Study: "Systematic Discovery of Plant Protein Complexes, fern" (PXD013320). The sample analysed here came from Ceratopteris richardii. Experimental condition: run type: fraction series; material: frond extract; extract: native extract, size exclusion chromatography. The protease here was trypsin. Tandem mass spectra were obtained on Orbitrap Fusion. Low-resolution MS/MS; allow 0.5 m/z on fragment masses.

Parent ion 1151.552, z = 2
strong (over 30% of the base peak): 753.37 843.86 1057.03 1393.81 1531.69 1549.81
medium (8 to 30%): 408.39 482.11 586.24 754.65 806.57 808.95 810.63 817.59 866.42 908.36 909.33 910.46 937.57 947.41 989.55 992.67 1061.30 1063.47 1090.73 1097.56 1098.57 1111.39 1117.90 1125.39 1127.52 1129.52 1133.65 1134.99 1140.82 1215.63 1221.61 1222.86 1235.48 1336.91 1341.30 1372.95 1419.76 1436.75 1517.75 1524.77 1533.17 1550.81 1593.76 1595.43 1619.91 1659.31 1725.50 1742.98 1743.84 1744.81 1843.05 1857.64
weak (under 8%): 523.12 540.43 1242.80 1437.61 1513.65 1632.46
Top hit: DGSGQYTTVTAAVNAIPSSYSGR - 90%
Elemental formula: C97H152N28O37
Theoretical neutral mass: 2301.0873 Da
Matched intensity: 36%
Cleavages seen: 7 of 22
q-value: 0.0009
Observed mass: 2301.089 Da
Fragment annotation: 482.11 (y4), 753.37 (y7), 866.42 (y8), 937.57 (y9), 1063.47 (b11-H2O), 1133.65 (y11-NH3), 1221.61 (y12), 1393.81 (y14), 1419.76 (b15-NH3), 1436.75 (b15), 1437.61 (b15 isotope), 1531.69 (b16-H2O), 1549.81 (b16), 1550.81 (b16 isotope), 1593.76 (y16)